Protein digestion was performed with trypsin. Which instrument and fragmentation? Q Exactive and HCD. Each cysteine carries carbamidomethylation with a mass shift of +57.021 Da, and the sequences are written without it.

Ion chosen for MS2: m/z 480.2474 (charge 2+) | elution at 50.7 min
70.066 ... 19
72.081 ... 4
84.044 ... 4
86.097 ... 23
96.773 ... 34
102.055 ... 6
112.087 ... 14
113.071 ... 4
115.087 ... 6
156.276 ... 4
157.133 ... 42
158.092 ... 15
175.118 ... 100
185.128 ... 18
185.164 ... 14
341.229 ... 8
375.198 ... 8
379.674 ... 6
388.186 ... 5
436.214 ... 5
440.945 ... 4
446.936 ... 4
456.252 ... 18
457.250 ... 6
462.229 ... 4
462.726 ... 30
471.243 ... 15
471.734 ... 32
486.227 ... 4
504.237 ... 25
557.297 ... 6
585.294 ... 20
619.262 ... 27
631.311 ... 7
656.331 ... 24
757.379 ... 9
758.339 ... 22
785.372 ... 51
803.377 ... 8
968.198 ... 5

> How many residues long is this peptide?
Peptide length = 8 residues.

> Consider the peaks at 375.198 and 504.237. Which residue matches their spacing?
Observed difference: 129.039. Matching residue: glutamate (E). Residue mass: 129.043.

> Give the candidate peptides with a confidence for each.
ALRDEAER (confidence 99%)

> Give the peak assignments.
175.12 [y1], 785.37 [b7], 157.13 [a2], 471.73 [prec-NH3++], 619.26 [y5], 504.24 [y4], 656.33 [b6], 86.10 [Imm-L/I], 758.34 [y6-NH3], 585.29 [b5], 185.13 [b2], 456.25 [b4], 158.09 [y1-NH3], 471.24 [prec-H2O++], 112.09 [Imm-R-NH3], 757.38 [a7], 375.20 [y3], 341.23 [b3], 379.67 [y6-NH3++], 102.06 [Imm-E], 557.30 [a5], 388.19 [y6++], 436.21 [y7-NH3++], 486.23 [y4-H2O], 84.04 [Imm-E-H2O]

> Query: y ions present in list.
y1, y3, y4, y5 and y6.

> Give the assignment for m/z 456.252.
That's b4 at m/z 456.252, in other words the first 4 residues (ALRD), charge 1+.